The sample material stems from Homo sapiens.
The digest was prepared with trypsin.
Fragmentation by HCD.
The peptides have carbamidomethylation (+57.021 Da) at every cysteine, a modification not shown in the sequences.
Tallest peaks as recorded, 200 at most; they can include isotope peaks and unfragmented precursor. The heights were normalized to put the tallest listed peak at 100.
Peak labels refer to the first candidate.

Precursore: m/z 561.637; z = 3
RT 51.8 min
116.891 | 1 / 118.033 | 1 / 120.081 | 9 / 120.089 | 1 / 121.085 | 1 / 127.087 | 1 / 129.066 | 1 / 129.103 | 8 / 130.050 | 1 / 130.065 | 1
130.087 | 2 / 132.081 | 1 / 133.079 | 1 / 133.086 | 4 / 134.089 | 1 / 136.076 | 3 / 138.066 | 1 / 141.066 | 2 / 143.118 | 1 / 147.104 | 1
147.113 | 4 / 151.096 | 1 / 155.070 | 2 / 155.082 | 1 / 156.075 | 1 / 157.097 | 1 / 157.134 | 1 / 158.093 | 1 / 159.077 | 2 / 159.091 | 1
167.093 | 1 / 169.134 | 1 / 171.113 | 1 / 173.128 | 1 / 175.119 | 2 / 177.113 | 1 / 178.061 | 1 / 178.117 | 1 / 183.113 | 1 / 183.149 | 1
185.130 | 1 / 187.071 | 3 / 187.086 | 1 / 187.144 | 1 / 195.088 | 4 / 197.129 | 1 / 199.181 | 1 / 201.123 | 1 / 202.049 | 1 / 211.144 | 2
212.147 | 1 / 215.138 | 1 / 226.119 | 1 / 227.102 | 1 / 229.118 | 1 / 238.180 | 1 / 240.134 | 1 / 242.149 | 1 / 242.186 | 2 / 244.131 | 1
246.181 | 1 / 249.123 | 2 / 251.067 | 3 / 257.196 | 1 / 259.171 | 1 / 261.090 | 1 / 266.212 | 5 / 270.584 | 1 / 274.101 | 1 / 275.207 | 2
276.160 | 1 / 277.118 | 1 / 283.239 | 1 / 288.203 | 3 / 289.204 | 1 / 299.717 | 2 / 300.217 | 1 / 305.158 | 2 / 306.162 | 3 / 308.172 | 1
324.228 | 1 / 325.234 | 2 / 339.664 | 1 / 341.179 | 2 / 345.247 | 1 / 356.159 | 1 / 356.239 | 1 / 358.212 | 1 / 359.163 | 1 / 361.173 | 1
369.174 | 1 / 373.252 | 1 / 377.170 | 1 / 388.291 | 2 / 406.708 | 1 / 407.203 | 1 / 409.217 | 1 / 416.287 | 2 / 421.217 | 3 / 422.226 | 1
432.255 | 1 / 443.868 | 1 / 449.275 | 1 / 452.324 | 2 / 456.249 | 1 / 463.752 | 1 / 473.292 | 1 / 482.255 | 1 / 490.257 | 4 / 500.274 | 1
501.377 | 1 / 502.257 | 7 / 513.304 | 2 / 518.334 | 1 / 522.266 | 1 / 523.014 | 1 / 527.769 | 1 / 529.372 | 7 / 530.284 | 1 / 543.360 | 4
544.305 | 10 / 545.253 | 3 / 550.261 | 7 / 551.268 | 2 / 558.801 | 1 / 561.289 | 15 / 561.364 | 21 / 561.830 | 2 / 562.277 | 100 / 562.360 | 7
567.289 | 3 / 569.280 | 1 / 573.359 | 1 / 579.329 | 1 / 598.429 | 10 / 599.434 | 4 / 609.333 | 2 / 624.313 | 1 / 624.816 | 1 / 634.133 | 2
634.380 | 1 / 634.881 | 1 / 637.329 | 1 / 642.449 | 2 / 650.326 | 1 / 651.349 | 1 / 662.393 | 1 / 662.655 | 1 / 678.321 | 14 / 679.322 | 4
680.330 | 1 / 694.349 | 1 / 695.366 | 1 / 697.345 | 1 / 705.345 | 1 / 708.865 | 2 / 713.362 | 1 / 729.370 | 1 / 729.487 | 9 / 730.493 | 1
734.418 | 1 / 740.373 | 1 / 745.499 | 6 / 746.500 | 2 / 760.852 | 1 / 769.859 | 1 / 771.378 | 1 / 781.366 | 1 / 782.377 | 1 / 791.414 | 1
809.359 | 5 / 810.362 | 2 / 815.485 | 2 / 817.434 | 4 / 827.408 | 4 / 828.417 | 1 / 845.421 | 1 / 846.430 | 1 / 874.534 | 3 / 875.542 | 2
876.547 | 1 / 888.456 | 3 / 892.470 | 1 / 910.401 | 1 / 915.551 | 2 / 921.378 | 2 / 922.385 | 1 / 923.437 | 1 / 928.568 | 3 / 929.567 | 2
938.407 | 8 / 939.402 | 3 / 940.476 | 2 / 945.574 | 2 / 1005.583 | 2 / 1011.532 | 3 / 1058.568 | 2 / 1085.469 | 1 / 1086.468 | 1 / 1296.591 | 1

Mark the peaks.
147.11 y1 +K
275.21 y2 +K
388.29 y3 +L
501.38 y4 +L
598.43 y5 +P
299.72 y5++
745.50 y6 +F
373.25 y6++
874.53 y7 +E
1005.58 y8 +M
421.22 b3 +RTY
550.26 b4 +E
678.32 b5 +Q
339.66 b5++
809.36 b6 +M
938.41 b7 +E
1085.47 b8 +F
129.10 y1-H2O
130.09 y1-NH3
257.20 y2-H2O
921.38 b7-NH3
522.27 a4
650.33 a5
781.37 a6
324.23 int. PLL
358.21 int. FPL
452.32 int. PLLK
120.08 immonium F
136.08 immonium Y
121.09 immonium F 13C
300.22 y5++ 13C
551.27 b4 13C
599.43 y5 13C
679.32 b5 13C
680.33 b5 13C2
746.50 y6 13C
782.38 a6 13C
810.36 b6 13C
875.54 y7 13C
876.55 y7 13C2
922.39 b7-NH3 13C
1086.47 b8 13C

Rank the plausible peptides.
{"RTYEQMEFPLLKK": "99%"}